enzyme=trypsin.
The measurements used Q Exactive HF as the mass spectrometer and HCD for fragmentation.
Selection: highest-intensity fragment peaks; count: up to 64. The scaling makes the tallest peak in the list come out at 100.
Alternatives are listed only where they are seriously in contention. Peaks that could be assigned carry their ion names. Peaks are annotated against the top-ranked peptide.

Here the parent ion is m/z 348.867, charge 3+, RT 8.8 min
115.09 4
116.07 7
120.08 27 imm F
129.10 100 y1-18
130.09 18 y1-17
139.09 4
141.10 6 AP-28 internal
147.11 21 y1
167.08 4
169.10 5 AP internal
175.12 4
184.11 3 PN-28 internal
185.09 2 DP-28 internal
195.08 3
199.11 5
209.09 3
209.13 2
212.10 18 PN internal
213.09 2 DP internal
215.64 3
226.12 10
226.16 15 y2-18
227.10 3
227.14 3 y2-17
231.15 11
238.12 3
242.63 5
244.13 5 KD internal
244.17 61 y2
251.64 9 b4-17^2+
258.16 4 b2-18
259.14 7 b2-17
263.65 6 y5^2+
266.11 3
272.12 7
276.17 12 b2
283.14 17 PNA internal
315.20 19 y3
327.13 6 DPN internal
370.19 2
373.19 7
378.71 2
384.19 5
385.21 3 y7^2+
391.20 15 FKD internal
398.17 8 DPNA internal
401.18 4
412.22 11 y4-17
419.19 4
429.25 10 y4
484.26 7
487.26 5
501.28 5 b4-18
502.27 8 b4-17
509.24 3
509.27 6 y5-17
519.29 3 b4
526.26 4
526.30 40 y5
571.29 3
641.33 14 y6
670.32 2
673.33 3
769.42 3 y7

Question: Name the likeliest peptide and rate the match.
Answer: KFKDPNAPK (confidence 99%)

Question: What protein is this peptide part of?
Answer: High mobility group protein B1 (Hmgb1, P63158), residues 88 to 96; the same sequence is also encoded elsewhere (other genes: 1).